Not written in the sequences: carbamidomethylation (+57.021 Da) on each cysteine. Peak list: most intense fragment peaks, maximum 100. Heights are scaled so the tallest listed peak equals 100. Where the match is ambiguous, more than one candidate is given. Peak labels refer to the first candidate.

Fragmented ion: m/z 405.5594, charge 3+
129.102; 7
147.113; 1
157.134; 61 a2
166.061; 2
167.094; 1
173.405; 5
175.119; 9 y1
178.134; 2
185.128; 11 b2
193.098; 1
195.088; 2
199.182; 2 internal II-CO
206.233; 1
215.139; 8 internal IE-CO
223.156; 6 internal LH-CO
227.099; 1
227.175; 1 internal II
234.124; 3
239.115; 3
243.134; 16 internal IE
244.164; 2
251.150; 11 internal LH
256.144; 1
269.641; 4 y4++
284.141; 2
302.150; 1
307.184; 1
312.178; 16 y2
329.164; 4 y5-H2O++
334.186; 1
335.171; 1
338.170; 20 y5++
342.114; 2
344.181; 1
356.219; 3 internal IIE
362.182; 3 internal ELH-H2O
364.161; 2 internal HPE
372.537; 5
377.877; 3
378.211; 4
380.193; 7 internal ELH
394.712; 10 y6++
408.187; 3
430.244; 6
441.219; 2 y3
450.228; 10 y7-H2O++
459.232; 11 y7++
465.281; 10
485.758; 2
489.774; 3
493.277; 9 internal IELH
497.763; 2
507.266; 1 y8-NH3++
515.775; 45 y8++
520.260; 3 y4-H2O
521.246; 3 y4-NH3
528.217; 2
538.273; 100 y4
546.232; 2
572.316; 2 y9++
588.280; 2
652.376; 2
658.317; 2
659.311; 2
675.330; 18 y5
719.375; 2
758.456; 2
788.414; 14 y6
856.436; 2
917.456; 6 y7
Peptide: AIIELHPEHR (confidence 0.99)
PTMs: none
Elemental formula: C54H87N17O15
Intensity explained: 81%
Bond coverage: 9 of 9
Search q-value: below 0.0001
Protein: Small ribosomal subunit protein uS9 (rpsI, A0A0D8FYR6)
Location: 86-95
Precursor neutral mass: 1213.656 Da
Order taken from the database: none
Likely also present: THGYSIKPWK, charge 3, m/z 406.22; its peaks: 147.113: y1 | 239.115: b2 | 430.244: y3 | 546.232: b5 | 659.311: b6 | 758.456: y6

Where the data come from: Material from Ferrimicrobium acidiphilum DSM 19497 was analysed. Recorded for this sample: strain: DSM 19497; material: cells. Protein cleavage by trypsin. MS instrument: Orbitrap Fusion | fragmentation: HCD.